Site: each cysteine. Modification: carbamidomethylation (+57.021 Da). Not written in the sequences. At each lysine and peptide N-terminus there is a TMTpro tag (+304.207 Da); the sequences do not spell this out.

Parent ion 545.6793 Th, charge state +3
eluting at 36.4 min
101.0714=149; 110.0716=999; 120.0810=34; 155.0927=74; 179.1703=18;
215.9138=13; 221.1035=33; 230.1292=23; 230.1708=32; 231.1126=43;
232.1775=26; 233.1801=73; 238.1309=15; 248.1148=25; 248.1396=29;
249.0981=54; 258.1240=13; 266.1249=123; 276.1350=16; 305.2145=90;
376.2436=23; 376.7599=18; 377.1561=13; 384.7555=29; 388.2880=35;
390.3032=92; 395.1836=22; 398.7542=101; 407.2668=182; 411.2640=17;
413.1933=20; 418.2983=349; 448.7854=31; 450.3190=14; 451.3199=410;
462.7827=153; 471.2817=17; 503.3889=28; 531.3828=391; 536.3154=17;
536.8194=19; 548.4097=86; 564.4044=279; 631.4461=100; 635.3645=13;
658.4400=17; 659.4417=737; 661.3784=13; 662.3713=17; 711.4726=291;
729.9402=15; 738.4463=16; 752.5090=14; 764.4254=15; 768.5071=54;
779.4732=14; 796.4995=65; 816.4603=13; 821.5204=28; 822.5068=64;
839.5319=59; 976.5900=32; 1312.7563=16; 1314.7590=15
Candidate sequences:
- LLQHQFLK (confidence 99%)
Modifications: only the fixed ones
Monoisotopic mass: 1634.0165 Da
Precursor error: -0.3 ppm
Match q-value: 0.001
Protein: Serine/threonine-protein kinase PAK 1 (PAK1, Q13153)
Taxon: Homo sapiens
Precursor neutral mass: 1634.016 Da
Interpreted peaks:
110.0716 → imm H
659.4417 → b3
451.3199 → y1
531.3828 → b2
418.2983 → b1
711.4726 → y3
564.4044 → y2
462.7827 → b5^2+
101.0714 → imm Q
266.1249 → int. QH
398.7542 → b4^2+
631.4461 → a3
390.3032 → a1
305.2145 → intact tag
796.4995 → b4
822.5068 → y4-17
839.5319 → y4
768.5071 → a4
120.0810 → imm F
976.5900 → y5
248.1396 → int. QF-28
821.5204 → y4-18
503.3889 → a2
413.1933 → int. HQF
536.8194 → b6^2+ M+1
536.3154 → b6^2+
276.1350 → int. QF
238.1309 → int. QH-28
779.4732 → b4-17

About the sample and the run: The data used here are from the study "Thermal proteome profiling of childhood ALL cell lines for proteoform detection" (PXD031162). Sample origin: Homo sapiens. Sample details: material: cells; health: childhood B cell precursor acute lymphoblastic leukemia; extract: soluble protein after heat treatment; fraction: 56. The proteins were cleaved with trypsin. Instrument: Q Exactive HF; fragmentation: HCD.